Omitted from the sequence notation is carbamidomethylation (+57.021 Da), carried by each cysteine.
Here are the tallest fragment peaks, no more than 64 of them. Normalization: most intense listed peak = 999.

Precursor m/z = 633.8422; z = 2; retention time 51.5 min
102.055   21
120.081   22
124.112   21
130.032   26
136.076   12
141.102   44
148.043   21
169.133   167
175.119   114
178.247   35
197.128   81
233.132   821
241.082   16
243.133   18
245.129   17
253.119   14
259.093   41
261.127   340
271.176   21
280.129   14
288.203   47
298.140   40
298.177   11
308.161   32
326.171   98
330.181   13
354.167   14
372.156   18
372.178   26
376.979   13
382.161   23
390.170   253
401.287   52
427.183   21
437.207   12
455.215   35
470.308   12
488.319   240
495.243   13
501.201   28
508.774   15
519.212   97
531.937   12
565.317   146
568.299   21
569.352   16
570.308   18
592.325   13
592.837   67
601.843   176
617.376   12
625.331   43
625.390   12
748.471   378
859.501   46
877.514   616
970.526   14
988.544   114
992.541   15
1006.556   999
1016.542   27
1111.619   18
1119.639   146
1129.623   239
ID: M[Oxidation]LEELFSLIR
Reliability: 99%
PTMs: oxidation on M1
Theoretical neutral mass: 1265.6690 Da
Error: +0.7 ppm
Matched intensity: 81%
Backbone bonds with an ion: 8 of 9
Marked peaks: 175.119 = y1, 288.203 = y2, 401.287 = y3, 488.319 = y4, 748.471 = y6, 877.514 = y7, 1006.556 = y8, 1119.639 = y9, 261.127 = b2, 390.170 = b3, 519.212 = b4, 271.176 = y2-NH3, 470.308 = y4-H2O, 617.376 = y5-H2O, 859.501 = y7-H2O, 988.544 = y8-H2O, 197.128 = b2-CH4SO, 326.171 = b3-CH4SO, 372.156 = b3-H2O, 455.215 = b4-CH4SO, 501.201 = b4-H2O, 568.299 = b5-CH4SO, 233.132 = a2, 601.843 = parent-CH4SO(2+), 625.331 = parent-NH3(2+), 241.082 = int. EE-H2O, 243.133 = int. LE, 259.093 = int. EE, 354.167 = int. LEE-H2O, 372.178 = int. LEE, 102.055 = imm E, 120.081 = imm F

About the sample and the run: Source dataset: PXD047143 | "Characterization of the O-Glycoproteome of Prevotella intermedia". Organism: Prevotella intermedia ATCC 25611 = DSM 20706. Sample conditions: strain: ATCC 25611. For digestion, trypsin was used. Acquisition was done on Orbitrap Fusion Lumos.